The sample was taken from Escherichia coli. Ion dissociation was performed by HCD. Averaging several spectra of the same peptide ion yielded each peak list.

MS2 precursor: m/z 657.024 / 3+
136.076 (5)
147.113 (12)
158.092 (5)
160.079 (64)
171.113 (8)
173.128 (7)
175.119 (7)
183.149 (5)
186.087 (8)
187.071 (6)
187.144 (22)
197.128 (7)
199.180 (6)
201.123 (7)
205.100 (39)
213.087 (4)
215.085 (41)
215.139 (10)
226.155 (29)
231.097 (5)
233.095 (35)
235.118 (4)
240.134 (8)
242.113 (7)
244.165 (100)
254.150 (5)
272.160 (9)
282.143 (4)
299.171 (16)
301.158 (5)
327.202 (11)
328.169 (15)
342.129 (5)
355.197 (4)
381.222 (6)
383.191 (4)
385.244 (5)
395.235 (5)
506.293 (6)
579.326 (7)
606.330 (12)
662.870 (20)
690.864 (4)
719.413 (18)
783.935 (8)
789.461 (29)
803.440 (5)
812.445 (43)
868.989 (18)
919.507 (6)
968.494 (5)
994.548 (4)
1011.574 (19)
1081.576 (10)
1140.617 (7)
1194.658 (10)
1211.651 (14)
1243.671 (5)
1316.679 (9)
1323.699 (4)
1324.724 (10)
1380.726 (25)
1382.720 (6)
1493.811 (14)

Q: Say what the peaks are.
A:
147.113 y1
244.165 y2
381.222 y3
1011.574 y8
506.293 y8(2+)
1140.617 y9
1211.651 y10
606.330 y10(2+)
719.413 y12(2+)
783.935 y13(2+)
812.445 y14(2+)
868.989 y15(2+)
919.507 y16(2+)
233.095 b2
1324.724 b12
662.870 b12(2+)
226.155 y2-H2O
994.548 y8-NH3
803.440 y14-H2O(2+)
215.085 b2-H2O
328.169 b3-H2O
205.100 a2
171.113 internal IG
187.071 internal GE
187.144 internal TI-CO
197.128 internal TI-H2O
215.139 internal TI
235.118 internal HP
254.150 internal TIG-H2O
272.160 internal TIG
136.076 immonium Y

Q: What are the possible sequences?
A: MTIGEIIAEPLRTYHPK
Probability correct: 99%

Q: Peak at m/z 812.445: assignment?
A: m/z 812.445 is labelled y14(2+), which refers to the last 14 residues (GEIIAEPLRTYHPK), charge 2+.

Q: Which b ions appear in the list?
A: b2 and b12.